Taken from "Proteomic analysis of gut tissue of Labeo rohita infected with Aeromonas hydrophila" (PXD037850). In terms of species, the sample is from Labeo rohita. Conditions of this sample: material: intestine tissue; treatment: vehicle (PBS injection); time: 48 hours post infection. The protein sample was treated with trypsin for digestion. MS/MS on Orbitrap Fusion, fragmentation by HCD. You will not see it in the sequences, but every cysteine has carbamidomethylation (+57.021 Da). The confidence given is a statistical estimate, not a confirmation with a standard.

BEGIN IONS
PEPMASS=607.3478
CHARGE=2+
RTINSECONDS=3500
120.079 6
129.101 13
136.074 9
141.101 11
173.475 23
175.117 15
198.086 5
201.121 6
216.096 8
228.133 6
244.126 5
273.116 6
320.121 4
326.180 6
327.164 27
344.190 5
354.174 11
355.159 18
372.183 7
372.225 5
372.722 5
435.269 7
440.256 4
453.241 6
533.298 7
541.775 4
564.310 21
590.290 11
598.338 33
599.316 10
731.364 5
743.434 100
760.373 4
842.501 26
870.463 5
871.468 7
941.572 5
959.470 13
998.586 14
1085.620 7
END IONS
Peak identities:
- y1, 175.117
- y5, 533.298
- y7, 743.434
- y8, 842.501
- y9, 941.572
- y10, 998.586
- y11, 1085.620
- b2, 216.096
- b3, 273.116
- b4, 372.183
- b2-H2O, 198.086
- b4-H2O, 354.174
- b4-NH3, 355.159
- b5-H2O, 453.241
- a4, 344.190
- parent-H2O 2+, 598.338
- internal LS, 201.121
- internal SGV, 244.126
Leading candidate: QSGVVPLSIGTR, 0.99
Mods: none | Formula: C52H92N16O17 | Calculated monoisotopic mass: 1212.6826 Da | Precursor mass error: -1.3 ppm | Share of listed intensity explained: 58% | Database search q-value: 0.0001 | Precursor neutral mass: 1212.681 Da